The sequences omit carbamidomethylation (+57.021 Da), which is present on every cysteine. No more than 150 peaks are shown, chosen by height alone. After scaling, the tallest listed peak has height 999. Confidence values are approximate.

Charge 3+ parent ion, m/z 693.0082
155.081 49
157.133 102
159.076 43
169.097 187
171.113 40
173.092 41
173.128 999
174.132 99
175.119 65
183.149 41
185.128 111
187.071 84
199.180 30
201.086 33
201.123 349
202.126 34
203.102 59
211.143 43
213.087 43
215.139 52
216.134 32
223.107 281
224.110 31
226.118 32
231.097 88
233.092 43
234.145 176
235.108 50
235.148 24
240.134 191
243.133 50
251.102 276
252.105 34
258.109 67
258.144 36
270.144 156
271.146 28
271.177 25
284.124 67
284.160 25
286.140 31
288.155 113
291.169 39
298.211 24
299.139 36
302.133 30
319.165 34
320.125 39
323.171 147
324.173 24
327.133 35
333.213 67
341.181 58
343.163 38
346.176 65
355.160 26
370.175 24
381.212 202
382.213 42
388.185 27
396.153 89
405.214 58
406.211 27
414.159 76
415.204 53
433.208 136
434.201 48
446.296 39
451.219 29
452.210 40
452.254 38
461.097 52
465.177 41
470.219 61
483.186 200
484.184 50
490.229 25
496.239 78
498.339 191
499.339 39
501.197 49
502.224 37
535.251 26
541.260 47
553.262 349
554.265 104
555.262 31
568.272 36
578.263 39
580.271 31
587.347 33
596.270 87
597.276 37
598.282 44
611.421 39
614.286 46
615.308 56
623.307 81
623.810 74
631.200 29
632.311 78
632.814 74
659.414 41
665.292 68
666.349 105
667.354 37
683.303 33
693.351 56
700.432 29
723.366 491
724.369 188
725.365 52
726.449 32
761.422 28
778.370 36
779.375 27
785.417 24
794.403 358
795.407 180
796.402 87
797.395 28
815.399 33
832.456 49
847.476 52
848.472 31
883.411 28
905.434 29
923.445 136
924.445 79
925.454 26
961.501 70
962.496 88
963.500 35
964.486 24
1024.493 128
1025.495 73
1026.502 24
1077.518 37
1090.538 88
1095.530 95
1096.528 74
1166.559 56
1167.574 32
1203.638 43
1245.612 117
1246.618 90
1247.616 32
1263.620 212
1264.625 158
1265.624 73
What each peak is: 155.081 internal-AT-H2O, 169.097 internal-PA, 171.113 internal-GL, 173.092 internal-AT, 173.128 a2, 174.132 a2 13C, 183.149 internal-IP-CO, 201.086 internal-EA, 201.123 b2, 202.126 b2 13C, 203.102 internal-TE-CO, 211.143 internal-IP, 213.087 internal-TE-H2O, 216.134 y2-H2O, 223.107 internal-SY-CO, 224.110 internal-SY-CO 13C, 231.097 internal-TE, 233.092 internal-SY-H2O, 234.145 y2, 235.108 internal-FS, 235.148 y2 13C, 240.134 internal-PAA, 251.102 internal-SY, 252.105 internal-SY 13C, 258.109 internal-EAG, 270.144 b3-H2O, 271.146 b3-H2O 13C, 284.124 internal-ATE-H2O, 286.140 internal-LGD, 288.155 b3, 299.139 internal-YY-CO, 302.133 internal-ATE, 320.125 internal-GDF, 327.133 internal-YY, 341.181 internal-PAAT, 343.163 internal-GLGD, 381.212 y3, 382.213 y3 13C, 433.208 b4-H2O, 451.219 b4, 496.239 y4, 501.197 internal-SYYS, 535.251 y5-H2O, 541.260 internal-PAATEA, 553.262 y5, 554.265 y5 13C, 596.270 b5-H2O, 597.276 b5-H2O 13C, 614.286 b5, 623.307 y13-H2O(2+), 623.810 y13-H2O(2+) 13C, 632.311 y13(2+), 632.814 y13(2+) 13C, 666.349 y6, 667.354 y6 13C, 683.303 b6-H2O, 723.366 y7, 724.369 y7 13C, 794.403 y8, 795.407 y8 13C, 905.434 y9-H2O, 923.445 y9, 924.445 y9 13C, 925.454 y9 13C2, 1024.493 y10, 1025.495 y10 13C, 1026.502 y10 13C2, 1077.518 y11-H2O, 1095.530 y11, 1096.528 y11 13C, 1166.559 y12, 1245.612 y13-H2O, 1246.618 y13-H2O 13C, 1247.616 y13-H2O 13C2, 1263.620 y13, 1264.625 y13 13C, 1265.624 y13 13C2
Match: SISYYSIPAATEAGLGDFSK (almost certain, 99%)
PTMs: none | Elemental formula: C94H141N21O32 | Calculated mass: 2076.0052 Da | Precursor error: -1.1 ppm | Intensity explained: 69% | Protein: Aconitate hydratase (acnA, Q5LR20) | Residues: 22-41 | Species: Ruegeria pomeroyi | Measured neutral mass: 2076.003 Da

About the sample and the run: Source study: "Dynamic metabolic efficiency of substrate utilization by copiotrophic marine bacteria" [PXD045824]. Species in the dataset: Alteromonas macleodii and Ruegeria pomeroyi DSS-3. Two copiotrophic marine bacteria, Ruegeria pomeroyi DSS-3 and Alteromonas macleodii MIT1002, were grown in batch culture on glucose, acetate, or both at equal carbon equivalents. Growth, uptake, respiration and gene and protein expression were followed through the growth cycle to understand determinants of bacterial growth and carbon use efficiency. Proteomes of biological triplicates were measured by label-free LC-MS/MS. Sample details: strain: DSS-3; material: cells; medium: acetate. Proteins were proteolysed with trypsin. MS/MS acquired on Orbitrap Fusion.